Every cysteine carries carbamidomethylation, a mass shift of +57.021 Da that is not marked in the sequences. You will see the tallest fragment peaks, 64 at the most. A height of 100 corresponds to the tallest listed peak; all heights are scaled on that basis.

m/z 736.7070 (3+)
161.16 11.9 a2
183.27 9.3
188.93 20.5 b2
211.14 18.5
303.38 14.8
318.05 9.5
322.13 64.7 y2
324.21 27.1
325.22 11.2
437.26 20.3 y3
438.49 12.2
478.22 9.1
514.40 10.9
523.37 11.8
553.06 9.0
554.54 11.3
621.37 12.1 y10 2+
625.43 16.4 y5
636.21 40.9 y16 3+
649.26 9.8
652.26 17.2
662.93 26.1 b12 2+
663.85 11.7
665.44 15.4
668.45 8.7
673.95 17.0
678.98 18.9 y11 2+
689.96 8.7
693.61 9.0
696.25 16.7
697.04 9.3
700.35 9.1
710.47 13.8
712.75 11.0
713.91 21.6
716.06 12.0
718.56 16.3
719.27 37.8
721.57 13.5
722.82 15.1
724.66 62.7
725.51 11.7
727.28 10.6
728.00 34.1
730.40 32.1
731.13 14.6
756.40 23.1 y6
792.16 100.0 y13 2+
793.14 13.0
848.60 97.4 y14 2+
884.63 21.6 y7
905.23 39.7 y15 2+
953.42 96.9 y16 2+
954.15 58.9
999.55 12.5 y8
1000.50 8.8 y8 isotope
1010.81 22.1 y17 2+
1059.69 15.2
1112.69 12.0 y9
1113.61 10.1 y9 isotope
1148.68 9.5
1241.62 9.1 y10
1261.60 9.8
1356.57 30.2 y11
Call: TSNPLILLDEIDKMGMDFR
Confidence: 99%
Mods: none; Elemental formula: C96H158N24O31S2; Error: +1.2 ppm; Observed mass: 2207.099 Da

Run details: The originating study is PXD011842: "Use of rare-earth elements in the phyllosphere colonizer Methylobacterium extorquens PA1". Source organism: Methylorubrum extorquens PA1. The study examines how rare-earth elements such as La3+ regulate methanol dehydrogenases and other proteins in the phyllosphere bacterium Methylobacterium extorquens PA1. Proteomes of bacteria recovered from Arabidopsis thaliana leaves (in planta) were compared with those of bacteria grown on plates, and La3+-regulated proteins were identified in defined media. Recorded for this sample: strain: PA1; material: bacterial cells; setting: in planta (Arabidopsis thaliana phyllosphere). Proteins were proteolysed with trypsin. Fragmentation: HCD; instrument: Orbitrap Fusion. Fragments were measured at unit resolution, so match them within 0.5 m/z.